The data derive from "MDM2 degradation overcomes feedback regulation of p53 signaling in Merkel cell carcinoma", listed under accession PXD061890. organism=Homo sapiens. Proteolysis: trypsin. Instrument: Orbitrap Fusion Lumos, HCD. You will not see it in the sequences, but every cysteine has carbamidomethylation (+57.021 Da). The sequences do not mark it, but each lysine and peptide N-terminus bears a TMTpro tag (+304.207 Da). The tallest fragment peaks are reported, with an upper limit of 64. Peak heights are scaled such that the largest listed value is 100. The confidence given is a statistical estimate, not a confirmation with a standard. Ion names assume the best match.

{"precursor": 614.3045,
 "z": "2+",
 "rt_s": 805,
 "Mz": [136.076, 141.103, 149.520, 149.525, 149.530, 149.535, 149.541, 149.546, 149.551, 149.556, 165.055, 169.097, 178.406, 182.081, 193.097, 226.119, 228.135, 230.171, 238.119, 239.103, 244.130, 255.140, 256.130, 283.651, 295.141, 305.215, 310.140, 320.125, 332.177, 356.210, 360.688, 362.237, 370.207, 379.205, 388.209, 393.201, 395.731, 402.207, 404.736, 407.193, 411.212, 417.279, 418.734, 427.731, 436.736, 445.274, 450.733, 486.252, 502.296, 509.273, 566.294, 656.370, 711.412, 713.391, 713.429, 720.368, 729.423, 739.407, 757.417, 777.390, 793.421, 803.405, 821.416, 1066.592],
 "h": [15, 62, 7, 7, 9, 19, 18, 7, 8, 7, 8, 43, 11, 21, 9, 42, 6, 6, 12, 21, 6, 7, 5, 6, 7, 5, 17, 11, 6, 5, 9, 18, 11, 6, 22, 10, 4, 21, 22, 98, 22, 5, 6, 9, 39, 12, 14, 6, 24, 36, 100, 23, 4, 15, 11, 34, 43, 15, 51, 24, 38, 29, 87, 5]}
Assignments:
ion	m/z
y1	182.081
y2	239.103
y3	310.140
y4	407.193
b1	362.237
b2	509.273
b3	566.294
b5	720.368
b6	821.416
b2-CH4SO	445.274
b3-CH4SO	502.296
b5-CH4SO	656.370
b6-CH4SO	757.417
b6-H2O	803.405
a6	793.421
PAG internal	226.119
PGT-H2O internal	238.119
PGT internal	256.130
Y immonium	136.076
intact tag	305.215
Leading candidate: GM(ox)GPGTPAGY
Estimated confidence: 0.99
Calculated monoisotopic mass: 1226.5926 Da
Precursor error: +1.5 ppm
Protein: Splicing factor, proline- and glutamine-rich (SFPQ, P23246)
Residues: 682-691
Measured neutral mass: 1226.594 Da